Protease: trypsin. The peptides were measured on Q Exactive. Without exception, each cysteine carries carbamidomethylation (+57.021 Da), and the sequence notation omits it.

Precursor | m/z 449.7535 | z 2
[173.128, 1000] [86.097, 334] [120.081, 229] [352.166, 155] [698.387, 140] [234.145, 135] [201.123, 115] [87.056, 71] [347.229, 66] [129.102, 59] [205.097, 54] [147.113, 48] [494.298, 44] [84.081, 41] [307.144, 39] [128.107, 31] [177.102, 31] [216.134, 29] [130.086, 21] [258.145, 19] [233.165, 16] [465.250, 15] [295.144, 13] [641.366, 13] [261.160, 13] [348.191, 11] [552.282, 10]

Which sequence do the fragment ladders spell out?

Precursor (2+) at m/z 449.7535: neutral mass 897.492 Da.

y series, read from the C-terminus, beginning at water plus a proton (19.018):
y1 147.113: +128.095 = K
y2 234.145: +87.032 = S
y3 347.229: +113.084 = L/I
y4 494.298: +147.069 = F
y5 641.366: +147.068 = F
y6 698.387: +57.021 = G
From the final y ion to the full peptide (MH+): 200.11 = a gap, perhaps L/I + S, or T + V

b ladder (N-terminus first), start = proton (1.007):
b2 201.123: +200.116 = a gap, perhaps L/I + S, or T + V
b3 258.145: +57.022 = G
b5 552.282: +294.137 = perhaps F + F
Last b -> MH+ - H2O (whole peptide): 328.21 = residues not identified by this step

Partial sequence: (200.116 Da)GFFLSK. Leu and Ile weigh the same, so both are written L.

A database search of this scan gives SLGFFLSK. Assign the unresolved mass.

Gap 200.116 -> SL (200.116)
Total: 897.496 Da calculated, 897.492 Da from the precursor.

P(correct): 99%
Identified fragments: 147.113 -> y1 | 234.145 -> y2 | 347.229 -> y3 | 494.298 -> y4 | 641.366 -> y5 | 698.387 -> y6 | 201.123 -> b2 | 258.145 -> b3 | 552.282 -> b5 | 129.102 -> y1-H2O | 130.086 -> y1-NH3 | 216.134 -> y2-H2O | 173.128 -> a2 | 177.102 -> internal GF-CO | 205.097 -> internal GF | 233.165 -> internal FL-CO | 261.160 -> internal FL | 295.144 -> internal FF | 348.191 -> internal FLS | 352.166 -> internal GFF | 465.250 -> internal LGFF | 84.081 -> K-NH3 immonium | 86.097 -> L/I immonium | 120.081 -> F immonium